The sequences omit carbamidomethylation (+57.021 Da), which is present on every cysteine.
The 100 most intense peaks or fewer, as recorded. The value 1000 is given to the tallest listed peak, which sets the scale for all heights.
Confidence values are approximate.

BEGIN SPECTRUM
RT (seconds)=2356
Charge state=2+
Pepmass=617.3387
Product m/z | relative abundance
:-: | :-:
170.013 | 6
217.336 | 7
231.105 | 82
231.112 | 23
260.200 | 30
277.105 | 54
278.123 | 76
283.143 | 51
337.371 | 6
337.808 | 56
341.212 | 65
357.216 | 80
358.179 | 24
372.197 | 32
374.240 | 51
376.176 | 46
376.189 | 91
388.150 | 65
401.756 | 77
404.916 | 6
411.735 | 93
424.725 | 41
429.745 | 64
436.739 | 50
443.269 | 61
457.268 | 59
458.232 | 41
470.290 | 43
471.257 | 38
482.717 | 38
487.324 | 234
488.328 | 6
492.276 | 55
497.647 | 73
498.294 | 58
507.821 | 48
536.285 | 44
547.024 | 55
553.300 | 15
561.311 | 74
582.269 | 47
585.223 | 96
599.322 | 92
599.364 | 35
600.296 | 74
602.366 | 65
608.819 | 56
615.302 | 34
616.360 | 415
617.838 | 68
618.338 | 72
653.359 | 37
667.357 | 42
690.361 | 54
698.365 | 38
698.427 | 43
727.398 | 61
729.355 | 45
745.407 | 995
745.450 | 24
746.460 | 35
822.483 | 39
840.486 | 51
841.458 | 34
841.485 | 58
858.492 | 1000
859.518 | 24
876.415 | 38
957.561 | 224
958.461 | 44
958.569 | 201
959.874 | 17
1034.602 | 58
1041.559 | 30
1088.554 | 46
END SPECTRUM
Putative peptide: EFVLEELNIK
Estimated probability: 99%
Modifications: none
Intensity explained: 52%
Bond coverage: 6 of 9
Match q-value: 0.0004
Order not shown by the fragments: E1-F2, I9-K10
Peak identities: 260.200 = y2+ +IK; 374.240 = y3+ +N; 487.324 = y4+ +L; 745.407 = y6+ +EE; 858.492 = y7+ +L; 429.745 = y7++; 957.561 = y8+ +V; 376.189 = b3+ +EFV; 357.216 = y3-NH3+; 727.398 = y6-H2O+; 840.486 = y7-H2O+; 841.458 = y7-NH3+; 358.179 = b3-H2O+; 471.257 = b4-H2O+; 600.296 = b5-H2O+; 729.355 = b6-H2O+; 608.819 = parent-NH3++; 488.328 = y4+ M+1; 958.569 = y8+ M+1

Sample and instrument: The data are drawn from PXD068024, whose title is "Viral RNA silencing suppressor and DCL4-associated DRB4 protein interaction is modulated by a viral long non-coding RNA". organism=Nicotiana benthamiana. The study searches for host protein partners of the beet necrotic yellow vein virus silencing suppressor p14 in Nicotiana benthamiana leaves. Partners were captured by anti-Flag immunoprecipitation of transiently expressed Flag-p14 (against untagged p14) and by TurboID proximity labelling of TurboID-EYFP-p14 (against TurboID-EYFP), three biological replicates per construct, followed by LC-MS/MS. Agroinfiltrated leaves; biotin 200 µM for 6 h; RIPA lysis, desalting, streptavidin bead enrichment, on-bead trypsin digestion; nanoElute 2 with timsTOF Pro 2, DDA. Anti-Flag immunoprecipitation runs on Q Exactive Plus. Conditions of this sample: material: leaf; treatment: TurboID-EYFP-p14 (bait); extract: streptavidin enrichment of biotinylated proteins; dose: 200 µM biotin; time: 40 h post-infiltration plus 6 h biotin; method: timsTOF Pro 2, DDA. Protease: trypsin.